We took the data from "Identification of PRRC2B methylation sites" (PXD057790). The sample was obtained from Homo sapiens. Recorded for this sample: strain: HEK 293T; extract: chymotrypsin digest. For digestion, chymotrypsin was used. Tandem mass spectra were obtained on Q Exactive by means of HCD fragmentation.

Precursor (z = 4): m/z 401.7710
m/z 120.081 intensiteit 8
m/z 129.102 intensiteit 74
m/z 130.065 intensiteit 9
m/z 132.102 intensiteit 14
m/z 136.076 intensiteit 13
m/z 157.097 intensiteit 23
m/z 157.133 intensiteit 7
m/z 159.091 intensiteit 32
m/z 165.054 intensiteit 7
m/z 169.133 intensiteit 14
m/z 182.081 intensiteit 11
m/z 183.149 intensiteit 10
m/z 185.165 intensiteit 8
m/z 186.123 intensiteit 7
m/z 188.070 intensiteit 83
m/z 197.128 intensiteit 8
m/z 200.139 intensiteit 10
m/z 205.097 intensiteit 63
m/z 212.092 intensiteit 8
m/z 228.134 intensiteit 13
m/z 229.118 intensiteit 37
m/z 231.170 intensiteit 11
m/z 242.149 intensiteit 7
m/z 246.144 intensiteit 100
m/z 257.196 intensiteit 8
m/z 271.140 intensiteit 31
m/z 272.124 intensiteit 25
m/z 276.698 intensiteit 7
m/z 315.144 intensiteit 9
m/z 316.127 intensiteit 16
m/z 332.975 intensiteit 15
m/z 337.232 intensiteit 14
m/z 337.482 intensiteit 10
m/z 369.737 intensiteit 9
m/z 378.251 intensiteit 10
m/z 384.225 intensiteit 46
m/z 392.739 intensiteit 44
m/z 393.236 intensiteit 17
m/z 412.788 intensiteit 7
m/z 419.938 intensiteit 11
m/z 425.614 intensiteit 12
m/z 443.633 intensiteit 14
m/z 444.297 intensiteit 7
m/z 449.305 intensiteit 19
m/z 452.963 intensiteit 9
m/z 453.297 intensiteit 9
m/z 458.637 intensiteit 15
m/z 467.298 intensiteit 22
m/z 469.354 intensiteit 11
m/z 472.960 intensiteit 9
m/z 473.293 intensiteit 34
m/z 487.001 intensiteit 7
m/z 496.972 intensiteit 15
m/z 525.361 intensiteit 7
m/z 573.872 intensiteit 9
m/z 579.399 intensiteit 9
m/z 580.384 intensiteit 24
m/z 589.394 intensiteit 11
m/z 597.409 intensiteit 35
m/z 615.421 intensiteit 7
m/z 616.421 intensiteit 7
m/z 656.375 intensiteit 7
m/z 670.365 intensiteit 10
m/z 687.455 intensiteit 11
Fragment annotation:
231.170 y2
412.788 b8^2
525.361 b10^2
589.394 b11^2
425.614 b12^3
687.455 b13^2
458.637 b13^3
580.384 b11-H2O^2
Top hit: KVLGKGKLPKQPVIV
How sure: more likely than not
Precursor neutral mass: 1603.055 Da